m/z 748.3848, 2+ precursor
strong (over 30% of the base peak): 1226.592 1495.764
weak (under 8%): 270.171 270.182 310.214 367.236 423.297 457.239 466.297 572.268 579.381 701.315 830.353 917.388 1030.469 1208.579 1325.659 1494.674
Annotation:
  457.239 y3 +FYK
  572.268 y4 +D
  701.315 y5 +E
  830.353 y6 +E
  917.388 y7 +S
  1030.469 y8 +I
  1226.592 y10 +PV
  1325.659 y11 +V
  270.182 b3 +LGV
  367.236 b4 +P
  466.297 b5 +V
  579.381 b6 +I
  1208.579 y10-H2O
  1495.764 precursor
  310.214 int(PVI)
Best candidate: LGVPVISEEDFYK - secure, 99%
Mods: none | Elemental formula: C70H106N14O22 | Precursor mass error: -3.7 ppm | Share of listed intensity explained: 97% | Protein match: DNA ligase (ligA, B2UL69)

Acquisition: The sample was sourced from Akkermansia muciniphila ATCC BAA-835. Experimental condition: strain: ATCC BAA-835; treatment: monoculture; medium: BHI base medium; material: cell pellet; time: 24 h. Cleavage enzyme: trypsin. Mass spectrometer: timsTOF Pro.